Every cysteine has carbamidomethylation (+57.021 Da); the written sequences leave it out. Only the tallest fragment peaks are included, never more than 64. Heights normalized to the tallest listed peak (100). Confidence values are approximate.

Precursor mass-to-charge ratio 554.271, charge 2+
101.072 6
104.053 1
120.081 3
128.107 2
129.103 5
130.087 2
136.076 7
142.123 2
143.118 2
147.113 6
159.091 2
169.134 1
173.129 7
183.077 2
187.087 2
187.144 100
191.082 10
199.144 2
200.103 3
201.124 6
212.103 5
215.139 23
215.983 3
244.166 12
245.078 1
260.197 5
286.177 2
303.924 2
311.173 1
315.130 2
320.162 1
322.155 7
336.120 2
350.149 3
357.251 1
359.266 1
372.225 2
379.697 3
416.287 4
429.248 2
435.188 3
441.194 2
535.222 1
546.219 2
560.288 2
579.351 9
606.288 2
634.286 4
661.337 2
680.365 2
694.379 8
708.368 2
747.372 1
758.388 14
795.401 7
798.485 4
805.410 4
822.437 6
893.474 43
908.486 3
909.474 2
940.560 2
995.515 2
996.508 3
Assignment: YWPTMGPQK [high, 90%]
Mods: none
Share of listed intensity explained: 16%
Bonds covered: 6 of 8
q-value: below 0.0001
Protein: Beta-galactosidase (Glb1, P23780)
Observed mass: 1106.527 Da
Peak assignments: y1 +K 147.113 | y3 +PQ 372.225 | y4 +G 429.248 | y5 +M 560.288 | y6 +T 661.337 | y7 +P 758.388 | y7^2 379.697 | b2 +YW 350.149 | y1-18 129.103 | y1-17 130.087 | a2 322.155 | imm Q 101.072 | imm M 104.053 | imm Y 136.076 | imm W 159.091
Another precursor seems to contribute: TIAQDYGVLK [z=2] - b2 215.139 | y2 260.197 | b3 286.177 | y3 359.266 | y4 416.287 | y5 579.351 | y6 694.379 | y7 822.437 | y8 893.474

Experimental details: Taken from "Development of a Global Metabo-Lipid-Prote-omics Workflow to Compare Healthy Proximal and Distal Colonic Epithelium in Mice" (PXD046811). Origin (species): Mus musculus. Sample conditions: genotype: wild type; health: healthy. Digestion of the proteins employed trypsin. Which instrument and fragmentation? Q Exactive HF-X and HCD.